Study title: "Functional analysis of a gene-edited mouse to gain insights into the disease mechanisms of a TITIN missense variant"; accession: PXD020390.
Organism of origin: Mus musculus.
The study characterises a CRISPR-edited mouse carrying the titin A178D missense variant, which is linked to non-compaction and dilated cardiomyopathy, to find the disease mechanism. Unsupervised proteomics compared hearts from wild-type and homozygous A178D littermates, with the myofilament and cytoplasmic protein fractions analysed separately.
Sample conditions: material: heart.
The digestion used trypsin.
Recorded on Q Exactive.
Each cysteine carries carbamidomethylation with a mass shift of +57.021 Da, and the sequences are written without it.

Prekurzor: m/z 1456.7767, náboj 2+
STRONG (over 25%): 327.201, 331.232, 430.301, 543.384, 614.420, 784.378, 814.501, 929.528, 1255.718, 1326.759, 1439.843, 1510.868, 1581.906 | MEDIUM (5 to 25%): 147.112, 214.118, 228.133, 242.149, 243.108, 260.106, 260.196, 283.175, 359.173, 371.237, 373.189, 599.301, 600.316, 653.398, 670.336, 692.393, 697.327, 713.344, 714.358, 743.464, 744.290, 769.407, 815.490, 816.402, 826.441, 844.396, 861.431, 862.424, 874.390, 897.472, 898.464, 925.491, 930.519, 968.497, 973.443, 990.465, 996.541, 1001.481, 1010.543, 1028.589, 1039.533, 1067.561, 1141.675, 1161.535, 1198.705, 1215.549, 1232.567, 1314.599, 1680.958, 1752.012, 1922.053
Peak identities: 147.112 y1+, 260.196 y2+, 331.232 y3+, 430.301 y4+, 543.384 y5+, 614.420 y6+, 743.464 y7+, 814.501 y8+, 929.528 y9+, 1028.589 y10+, 1141.675 y11+, 1198.705 y12+, 1255.718 y13+, 1326.759 y14+, 1439.843 y15+, 1510.868 y16+, 1581.906 y17+, 1752.012 y19+, 228.133 b3+, 359.173 b4+, 600.316 b6+, 714.358 b7+, 861.431 b8+, 990.465 b9+, 1161.535 b11+, 1232.567 b12+, 697.327 b7-NH3+, 844.396 b8-NH3+, 973.443 b9-NH3+, 1215.549 b12-NH3+, 1314.599 b13-NH3+, 242.149 LQ internal, 243.108 QN internal, 260.106 AGM internal, 327.201 AAIA internal, 373.189 MLQ internal
Peptide candidates: {"VAGMLQNFEGNAVAAIAGGLVDAEALVALK": "high"}
Calculated monoisotopic mass: 2911.5477 Da
Precursor error: -3.0 ppm
Share of listed intensity explained: 71%
Bond coverage: 25 of 29
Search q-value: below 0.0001
Neutral mass: 2911.539 Da
Order not shown by the fragments: V1-G3, L5-Q6, G10-N11